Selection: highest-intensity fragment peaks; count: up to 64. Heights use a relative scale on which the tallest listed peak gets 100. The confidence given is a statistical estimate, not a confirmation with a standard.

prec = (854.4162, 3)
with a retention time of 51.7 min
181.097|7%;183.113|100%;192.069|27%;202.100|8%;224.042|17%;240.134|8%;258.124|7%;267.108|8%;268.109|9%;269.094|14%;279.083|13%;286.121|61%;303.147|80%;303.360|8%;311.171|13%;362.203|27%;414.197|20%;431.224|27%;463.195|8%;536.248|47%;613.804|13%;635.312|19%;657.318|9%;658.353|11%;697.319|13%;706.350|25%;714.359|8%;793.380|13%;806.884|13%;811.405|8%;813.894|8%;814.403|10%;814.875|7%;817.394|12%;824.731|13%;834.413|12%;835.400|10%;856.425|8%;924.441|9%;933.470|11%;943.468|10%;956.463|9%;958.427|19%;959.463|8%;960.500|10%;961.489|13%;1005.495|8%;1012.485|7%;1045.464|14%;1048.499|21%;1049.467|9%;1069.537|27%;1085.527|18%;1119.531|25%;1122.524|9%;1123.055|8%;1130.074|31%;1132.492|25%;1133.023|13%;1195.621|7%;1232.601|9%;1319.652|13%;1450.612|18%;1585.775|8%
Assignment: C[Propionamide]KPVNTFVH[Oxidation]ESLADVQAVC[Propionamide]SQK, probability 55%; something unlisted, probability 45%
Interpreted peaks: 362.203 = y3; 536.248 = y4; 635.312 = y5; 706.350 = y6; 834.413 = y7; 933.470 = y8; 1048.499 = y9; 1119.531 = y10; 1232.601 = y11; 1319.652 = y12; 924.441 = y16(2+); 1130.074 = y20(2+); 303.147 = b2; 714.359 = b6; 431.224 = b7(2+); 960.500 = b8; 814.875 = b14(2+); 817.394 = y7-17; 286.121 = b2-17; 697.319 = b6-17; 943.468 = b8-17; 311.171 = internal PVN; 414.197 = internal ADVQ; 658.353 = internal PVNTFV

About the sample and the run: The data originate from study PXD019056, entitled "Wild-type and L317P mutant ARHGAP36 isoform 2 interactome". Sample from Mus musculus. Recorded for this sample: strain: NIH-3T3; material: fibroblast cells; treatment: retroviral transduction of ARHGAP36-LAP; time: 24 hours after transduction; medium: DMEM with 10% calf serum; extract: LAP tandem affinity purification (anti-GFP and S-protein beads), on-bead digest. Proteins were proteolysed with trypsin.